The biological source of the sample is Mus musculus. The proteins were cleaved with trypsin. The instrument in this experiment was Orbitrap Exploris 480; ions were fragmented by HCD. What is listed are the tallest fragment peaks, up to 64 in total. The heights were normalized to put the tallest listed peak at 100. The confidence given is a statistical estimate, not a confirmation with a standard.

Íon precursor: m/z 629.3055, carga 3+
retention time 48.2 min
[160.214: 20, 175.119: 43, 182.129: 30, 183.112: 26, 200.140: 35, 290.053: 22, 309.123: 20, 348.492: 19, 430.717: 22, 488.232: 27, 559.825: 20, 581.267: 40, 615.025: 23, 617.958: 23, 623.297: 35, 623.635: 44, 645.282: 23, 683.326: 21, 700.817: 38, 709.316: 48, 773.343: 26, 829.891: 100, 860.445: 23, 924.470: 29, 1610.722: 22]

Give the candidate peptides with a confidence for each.
QVLQQQADDAEERAER
Confidence: 99%

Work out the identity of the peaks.
y1 +R (175.119) | y7(2+) (430.717) | y8(2+) +D (488.232) | y10(2+) +AD (581.267) | y11(2+) +Q (645.282) | y12(2+) +Q (709.316) | y13(2+) +Q (773.343) | y14(2+) +L (829.891) | y12-NH3(2+) (700.817) | a2 (200.140) | prec-H2O(3+) (623.297) | prec-NH3(3+) (623.635)

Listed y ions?
y1, y7, y8, y10, y11, y12, y13 and y14.

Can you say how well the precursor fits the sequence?
Theoretical m/z = 629.3048, thus error = +1.1 ppm.

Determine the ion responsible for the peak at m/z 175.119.
The ion at m/z 175.119 is y1, corresponding to the last residue (R), charge 1+.

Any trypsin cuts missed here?
1 found, after R13.